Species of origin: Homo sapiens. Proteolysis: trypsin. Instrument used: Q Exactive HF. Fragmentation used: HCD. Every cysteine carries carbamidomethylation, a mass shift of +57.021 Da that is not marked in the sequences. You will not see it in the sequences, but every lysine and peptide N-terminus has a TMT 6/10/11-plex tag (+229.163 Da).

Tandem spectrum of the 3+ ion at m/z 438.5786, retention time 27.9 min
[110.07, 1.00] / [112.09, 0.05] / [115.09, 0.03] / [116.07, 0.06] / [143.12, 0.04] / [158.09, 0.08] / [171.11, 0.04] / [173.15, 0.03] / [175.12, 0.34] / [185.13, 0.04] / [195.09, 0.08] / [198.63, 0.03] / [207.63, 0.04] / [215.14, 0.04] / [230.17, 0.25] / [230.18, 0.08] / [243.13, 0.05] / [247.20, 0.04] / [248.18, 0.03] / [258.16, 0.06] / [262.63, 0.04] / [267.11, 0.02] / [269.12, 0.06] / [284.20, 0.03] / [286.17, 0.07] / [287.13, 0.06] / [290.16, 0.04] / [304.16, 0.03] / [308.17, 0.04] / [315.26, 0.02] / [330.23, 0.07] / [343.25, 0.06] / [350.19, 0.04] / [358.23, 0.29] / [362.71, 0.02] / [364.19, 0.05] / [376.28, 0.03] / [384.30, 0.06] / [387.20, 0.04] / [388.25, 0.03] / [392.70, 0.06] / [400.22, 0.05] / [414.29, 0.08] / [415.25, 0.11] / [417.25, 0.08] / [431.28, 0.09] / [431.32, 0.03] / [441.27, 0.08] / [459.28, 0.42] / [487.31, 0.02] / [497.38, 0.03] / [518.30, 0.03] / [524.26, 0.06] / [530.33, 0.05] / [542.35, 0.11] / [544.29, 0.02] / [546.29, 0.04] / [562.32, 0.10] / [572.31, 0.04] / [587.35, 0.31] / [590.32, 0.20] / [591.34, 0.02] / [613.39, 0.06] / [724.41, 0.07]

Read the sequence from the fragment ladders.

The neutral mass calculated from the precursor m/z 438.5786 and charge 3+ is 1312.714 Da.

y series, C-terminal residue first, counted from water plus a proton (19.018):
y1 175.12: +156.10 = R
y2 304.16: +129.04 = E
y3 417.25: +113.09 = L/I
y4 530.33: +113.08 = L/I
y5 587.35: +57.02 = G
y6 724.41: +137.06 = H
The last y ion falls 589.31 short of MH+, which corresponds to a gap that this step does not resolve

b series, N-terminal end first, starting from the mass of a proton (1.007):
b1 358.23: +357.22 = Q with the terminal +229.16
b2 459.28: +101.05 = T
b3 590.32: +131.04 = M

Spectrum assigned to QTMHGILER (calc. 1312.712 Da). These steps cannot tell L from I.

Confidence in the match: firm, 99%
Fragment ions:
y1	175.12
y2	304.16
y3	417.25
y4	530.33
y5	587.35
y6	724.41
y6^2	362.71
b1	358.23
b2	459.28
b3	590.32
b4^2	364.19
b5^2	392.70
y1-17	158.09
y2-17	287.13
y3-17	400.22
b2-18	441.27
b3-18	572.31
a1	330.23
a2	431.28
a3	562.32
internal-GI-28	143.12
internal-GI	171.11
internal-HG	195.09
internal-LE-28	215.14
internal-LE	243.13
internal-GIL	284.20
internal-HGI	308.17
imm H	110.07
imm R-17	112.09
intact tag	230.17